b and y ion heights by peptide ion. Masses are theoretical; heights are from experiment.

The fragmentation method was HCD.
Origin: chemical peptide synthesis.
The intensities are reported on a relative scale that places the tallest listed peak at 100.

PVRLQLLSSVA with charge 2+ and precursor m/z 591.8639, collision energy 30
189.123 59 = y2
197.128 9 = b2
276.155 11 = y3
297.690 9 = b5^2+
353.230 12 = b3
354.232 67 = b6^2+
363.187 7 = y4
410.774 59 = b7^2+
454.290 46 = b8^2+
466.314 4 = b4
497.806 37 = b9^2+
547.340 9 = b10^2+
594.372 33 = b5
707.456 72 = b6
820.540 71 = b7
907.572 48 = b8
986.599 7 = y9
994.604 100 = b9

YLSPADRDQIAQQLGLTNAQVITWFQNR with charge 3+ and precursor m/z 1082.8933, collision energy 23
175.119 10 = y1
277.155 16 = b2
289.162 16 = y2
364.187 10 = b3
417.220 23 = y3
523.749 2 = b9^2+
564.289 62 = y4
596.317 3 = y9^2+
679.839 7 = b12^2+
688.857 8 = y11^2+
739.381 3 = y12^2+
743.868 34 = b13^2+
750.368 51 = y5
795.923 2 = y13^2+
800.410 18 = b14^2+
803.405 4 = b7
824.434 2 = y14^2+
828.921 16 = b15^2+
851.416 100 = y6
880.976 3 = y15^2+
885.463 8 = b16^2+
918.432 4 = b8
935.987 12 = b17^2+
945.005 4 = y16^2+
964.500 86 = y7
993.008 6 = b18^2+
1009.034 3 = y17^2+
1028.526 30 = b19^2+
1046.490 5 = b9
1063.568 51 = y8
1092.556 8 = b20^2+
1142.090 13 = b21^2+
1159.574 29 = b10
1191.627 43 = y9
1198.632 3 = b22^2+
1230.611 20 = b11
1249.156 3 = b23^2+
1262.664 26 = y10
1342.196 2 = b24^2+
1358.670 19 = b12
1376.707 26 = y11
1442.247 4 = y25^2+
1477.755 36 = y12
1479.759 12 = b26^2+
1485.763 3 = y26^2+
1486.729 22 = b13
1590.839 2 = y13
1599.812 12 = b14
1647.860 20 = y14
1656.834 5 = b15
1760.944 4 = y15
1769.918 6 = b16

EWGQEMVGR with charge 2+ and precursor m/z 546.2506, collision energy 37
175.119 22 = y1
232.140 46 = y2
316.129 4 = b2
331.209 27 = y3
462.249 48 = y4
591.292 56 = y5
719.350 12 = y6
776.372 100 = y7

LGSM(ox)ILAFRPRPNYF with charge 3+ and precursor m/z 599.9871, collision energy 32
166.086 3 = y1
171.113 18 = b2
258.145 4 = b3
329.150 1 = y2
405.180 4 = b4
475.254 1 = y7^2+
518.264 2 = b5
540.245 3 = y4
548.788 3 = y8^2+
584.307 18 = y9^2+
640.849 40 = y10^2+
697.391 59 = y11^2+
702.385 3 = b7
735.406 1 = b13^2+
770.908 16 = y12^2+
793.399 11 = y6
814.424 28 = y13^2+
816.938 1 = b14^2+
842.935 100 = y14^2+
1167.606 1 = y9

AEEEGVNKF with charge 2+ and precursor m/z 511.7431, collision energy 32
166.086 16 = y1
201.087 100 = b2
254.150 1 = y4^2+
282.661 1 = y5^2+
294.181 24 = y2
330.130 17 = b3
347.182 1 = y6^2+
408.224 44 = y3
411.703 1 = y7^2+
429.204 1 = b8^2+
459.172 3 = b4
476.225 1 = y8^2+
507.293 6 = y4
516.194 3 = b5
564.314 46 = y5
615.262 2 = b6
693.357 25 = y6
729.305 1 = b7
822.399 48 = y7
857.400 1 = b8
951.442 5 = y8

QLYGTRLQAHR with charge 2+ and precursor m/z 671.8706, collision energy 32
175.119 100 = y1
242.150 14 = b2
312.178 9 = y2
383.215 8 = y3
390.733 2 = y6^2+
405.213 6 = b3
469.768 4 = y8^2+
511.274 8 = y4
516.285 1 = b9^2+
551.299 8 = y9^2+
584.815 7 = b10^2+
607.841 3 = y10^2+
624.358 16 = y5
719.383 6 = b6
832.468 3 = b7
960.526 5 = b8
1031.563 10 = b9
1101.591 3 = y9
1168.622 53 = b10

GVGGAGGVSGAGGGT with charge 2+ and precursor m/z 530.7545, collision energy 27
120.066 100 = y1
157.097 99 = b2
177.087 56 = y2
214.119 38 = b3
234.108 5 = y3
271.140 28 = b4
291.130 28 = y4
342.177 67 = b5
362.167 13 = y5
399.199 40 = b6
419.188 35 = y6
456.220 23 = b7
506.221 80 = y7
555.289 36 = b8
605.289 7 = y8
642.321 17 = b9
662.310 10 = y9
699.342 10 = b10
719.332 23 = y10
770.379 22 = b11
790.369 24 = y11
827.401 24 = b12
847.390 6 = y12
884.422 24 = b13
904.412 9 = y13
941.444 29 = b14

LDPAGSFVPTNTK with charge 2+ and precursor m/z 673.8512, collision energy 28
147.113 4 = y1
229.118 6 = b2
248.160 1 = y2
326.171 3 = b3
397.208 2 = b4
454.230 3 = b5
463.251 1 = y4
541.262 4 = b6
559.796 100 = y11^2+
560.304 72 = y5
617.309 6 = y12^2+
659.372 6 = y6
688.330 2 = b7
787.398 5 = b8
806.441 9 = y7
893.473 6 = y8
950.494 16 = y9
1021.531 5 = y10
1118.584 6 = y11

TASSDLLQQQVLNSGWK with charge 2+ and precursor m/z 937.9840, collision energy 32
147.113 54 = y1
173.092 62 = b2
333.192 18 = y2
390.214 29 = y3
462.183 36 = b5
477.246 62 = y4
575.267 32 = b6
591.289 100 = y5
704.373 95 = y6
803.441 59 = y7
931.500 74 = y8
1059.558 67 = y9
1171.595 36 = b11
1187.617 77 = y10
1300.701 99 = y11